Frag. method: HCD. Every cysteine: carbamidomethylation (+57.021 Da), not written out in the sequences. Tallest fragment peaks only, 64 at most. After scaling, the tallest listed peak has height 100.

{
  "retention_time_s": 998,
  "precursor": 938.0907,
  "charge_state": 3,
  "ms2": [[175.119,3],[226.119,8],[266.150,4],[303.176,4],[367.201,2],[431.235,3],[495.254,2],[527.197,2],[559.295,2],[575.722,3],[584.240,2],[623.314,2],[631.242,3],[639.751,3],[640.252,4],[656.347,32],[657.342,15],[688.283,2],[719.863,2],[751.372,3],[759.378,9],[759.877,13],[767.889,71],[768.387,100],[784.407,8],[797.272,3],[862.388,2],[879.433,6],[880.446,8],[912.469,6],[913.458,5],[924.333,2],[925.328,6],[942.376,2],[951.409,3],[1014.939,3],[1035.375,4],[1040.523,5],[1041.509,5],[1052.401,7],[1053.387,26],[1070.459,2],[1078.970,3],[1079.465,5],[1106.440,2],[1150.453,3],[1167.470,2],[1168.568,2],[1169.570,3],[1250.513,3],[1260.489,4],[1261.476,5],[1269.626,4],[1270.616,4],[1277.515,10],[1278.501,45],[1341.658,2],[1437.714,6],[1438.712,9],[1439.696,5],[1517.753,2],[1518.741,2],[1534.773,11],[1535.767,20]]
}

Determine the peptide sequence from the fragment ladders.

Precursor record: m/z 938.0907 | charge 3+ | neutral mass 2811.250 Da.

y ions: C-terminus first, starting mass water plus a proton (19.018):
y1 175.119: +156.101 = R
y2 303.176: +128.057 = Q
y3 431.235: +128.059 = Q
y4 559.295: +128.060 = Q
y5 656.347: +97.052 = P
y6 784.407: +128.060 = Q
y7 912.469: +128.062 = Q
y8 1040.523: +128.054 = Q
y9 1168.568: +128.045 = Q
y10 1269.626: +101.058 = T
y12 1437.714: +168.088 = possibly A + P (order not shown)
y13 1534.773: +97.059 = P
Spacing between the final y ion and MH+: 1277.48 = an unread stretch

From a start of one proton (1.007), the b ions read from the N-terminal end:
b 797.272: +796.265 = an unread stretch
b 925.328: +128.056 = Q
b 1053.387: +128.059 = Q
b 1150.453: +97.066 = P
b 1278.501: +128.048 = Q

Reading, N- to C-terminus: [gap 796.265]QQPQP[gap 168.088]TQQQQPQQQR (unresolved stretches are given as masses).

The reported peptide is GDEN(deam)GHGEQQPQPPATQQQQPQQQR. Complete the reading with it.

- GDEN(deam)GHGE: calculated 796.262, observed 796.265
- PA: calculated 168.090, observed 168.088
The peptide's calculated mass is 2811.256 Da.

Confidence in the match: firm
Peak annotations: y13++ isotope at 768.387, y13++ at 767.889, b12 at 1278.501, y5 at 656.347, b10 at 1053.387, y13 isotope at 1535.767, y13-NH3++ isotope at 759.877, y13 at 1534.773, y12 isotope at 1438.712, y13-NH3++ at 759.378, y6 at 784.407, internal-QP at 226.119, y15++ at 880.446, y12 at 1437.714, y7 at 912.469, b9 at 925.328, b20++ isotope at 1079.465, b12-NH3 at 1261.476, y8 at 1040.523, b12-H2O at 1260.489, b10-H2O at 1035.375, internal-PPA at 266.150, y10 at 1269.626, b12++ isotope at 640.252, y2 at 303.176, y3 at 431.235, y9 isotope at 1169.570, b11++ at 575.722, y1 at 175.119, b12++ at 639.751, b19++ at 1014.939, b8 at 797.272, b12-NH3++ at 631.242, b20++ at 1078.970, b11 at 1150.453, b13++ at 688.283, y9 at 1168.568, internal-PPATQ at 495.254, b10++ at 527.197, y13-NH3 at 1517.753, y4 at 559.295, b20-NH3++ at 1070.459, internal-PPATQQ at 623.314